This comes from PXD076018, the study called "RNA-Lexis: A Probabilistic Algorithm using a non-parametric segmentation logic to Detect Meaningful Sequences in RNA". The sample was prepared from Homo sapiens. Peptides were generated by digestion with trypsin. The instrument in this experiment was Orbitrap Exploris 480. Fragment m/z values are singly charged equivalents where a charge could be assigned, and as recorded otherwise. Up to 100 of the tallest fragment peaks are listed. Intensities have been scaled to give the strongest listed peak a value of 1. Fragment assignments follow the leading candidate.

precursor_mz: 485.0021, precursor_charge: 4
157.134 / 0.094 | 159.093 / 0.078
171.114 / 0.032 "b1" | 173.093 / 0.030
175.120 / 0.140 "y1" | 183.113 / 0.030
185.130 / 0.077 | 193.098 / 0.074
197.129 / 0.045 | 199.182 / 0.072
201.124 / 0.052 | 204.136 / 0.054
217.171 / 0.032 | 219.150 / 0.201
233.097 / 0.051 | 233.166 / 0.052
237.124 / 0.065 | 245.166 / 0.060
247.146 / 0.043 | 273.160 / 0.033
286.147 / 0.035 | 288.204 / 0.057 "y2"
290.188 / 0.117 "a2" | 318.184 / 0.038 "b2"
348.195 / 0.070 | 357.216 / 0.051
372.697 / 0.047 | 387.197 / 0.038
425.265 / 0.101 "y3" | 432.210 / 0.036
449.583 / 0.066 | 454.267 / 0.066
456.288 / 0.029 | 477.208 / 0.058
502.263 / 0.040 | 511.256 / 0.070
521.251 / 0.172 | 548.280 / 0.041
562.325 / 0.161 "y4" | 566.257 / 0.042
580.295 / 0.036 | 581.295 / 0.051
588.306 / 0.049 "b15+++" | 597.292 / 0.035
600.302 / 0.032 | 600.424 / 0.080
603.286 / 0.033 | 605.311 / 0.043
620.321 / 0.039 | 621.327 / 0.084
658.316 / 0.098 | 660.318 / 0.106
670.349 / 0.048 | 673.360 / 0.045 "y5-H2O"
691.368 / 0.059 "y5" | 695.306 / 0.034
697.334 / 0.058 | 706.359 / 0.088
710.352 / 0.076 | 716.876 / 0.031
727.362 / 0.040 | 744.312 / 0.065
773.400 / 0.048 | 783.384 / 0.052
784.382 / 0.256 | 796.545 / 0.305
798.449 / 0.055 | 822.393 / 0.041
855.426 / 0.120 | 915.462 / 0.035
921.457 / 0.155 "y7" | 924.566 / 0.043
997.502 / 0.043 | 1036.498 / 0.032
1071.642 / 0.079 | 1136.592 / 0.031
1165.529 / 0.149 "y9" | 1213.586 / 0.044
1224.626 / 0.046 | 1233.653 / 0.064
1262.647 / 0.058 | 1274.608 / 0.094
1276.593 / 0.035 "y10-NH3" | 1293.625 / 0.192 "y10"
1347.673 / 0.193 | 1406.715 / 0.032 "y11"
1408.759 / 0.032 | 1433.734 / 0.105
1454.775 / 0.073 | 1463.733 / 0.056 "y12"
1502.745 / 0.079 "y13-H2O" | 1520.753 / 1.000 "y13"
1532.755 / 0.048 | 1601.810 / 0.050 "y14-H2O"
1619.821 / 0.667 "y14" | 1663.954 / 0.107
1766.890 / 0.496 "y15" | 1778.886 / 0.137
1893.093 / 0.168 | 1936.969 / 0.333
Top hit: [+57.0215]-IFVGGIKEDTEEHHLR
Confidence: 45%
Alternative assignments: [+57.0215]-LFVGGIKEDTEEHHLR (45%)
Neutral mass: 1935.979 Da